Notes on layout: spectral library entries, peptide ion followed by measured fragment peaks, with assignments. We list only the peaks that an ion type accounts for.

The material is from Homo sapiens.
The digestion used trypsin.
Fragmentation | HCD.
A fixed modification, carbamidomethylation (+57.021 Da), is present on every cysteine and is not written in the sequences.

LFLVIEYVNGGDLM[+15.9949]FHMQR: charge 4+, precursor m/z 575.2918
110.072/11 immonium H | 120.081/45 immonium F | 136.076/100 immonium Y | 175.119/35 y1 | 185.165/23 int. LV-CO |
213.161/25 int. LV | 214.119/5 int. VN | 215.139/10 int. IE-CO | 233.165/44 a2 | 235.144/14 int. YV-CO |
243.134/18 int. IE | 261.160/49 b2 | 263.139/5 int. YV | 303.180/16 y2 | 342.203/11 int. VIE |
344.121/12 int. NGGD | 360.230/10 int. FLV | 374.244/31 b3 | 406.199/12 int. IEY | 433.196/6 y6++ |
434.219/38 y3 | 445.320/6 a4 | 455.289/6 int. LVIE | 457.737/6 y7-CH4SO++ | 473.312/22 b4 |
489.736/16 y7++ | 547.250/6 y8++ | 571.278/42 y4 | 604.271/40 y10++ | 629.293/31 y11-CH4SO++ |
652.780/27 y11-NH3++ | 661.294/55 y11++ | 702.318/11 y12-NH3++ | 715.441/22 b6 | 718.344/42 y5 |
801.384/17 y6-CH4SO | 865.386/14 y6 | 878.507/10 b7
Assignment confidence: confident, 99%

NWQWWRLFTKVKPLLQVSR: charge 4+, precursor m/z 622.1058
101.071/6 immonium Q | 112.087/3 immonium R-NH3 | 120.081/18 immonium F | 158.093/2 y1-NH3 | 159.092/37 immonium W |
175.119/10 y1 | 183.149/16 int. PL-CO | 211.144/10 int. PL | 228.171/6 int. KV | 230.150/7 int. TK |
242.150/4 int. LQ | 245.126/3 y2-NH3 | 262.150/4 y2 | 273.135/27 a2 | 284.103/6 b2-NH3 |
301.130/6 b2 | 324.229/3 int. PLL | 329.220/3 int. TKV | 361.219/8 y3 | 406.754/10 y7++ |
429.188/4 b3 | 452.289/3 int. PLLQ | 470.801/6 y8++ | 472.248/4 y4-NH3 | 489.278/15 y4 |
602.363/23 y5 | 686.416/4 y16+++ | 715.448/13 y6 | 729.098/4 y17+++ | 812.499/100 y7 |
940.591/15 y8 | 1039.665/6 y9
Assignment confidence: confident, 98%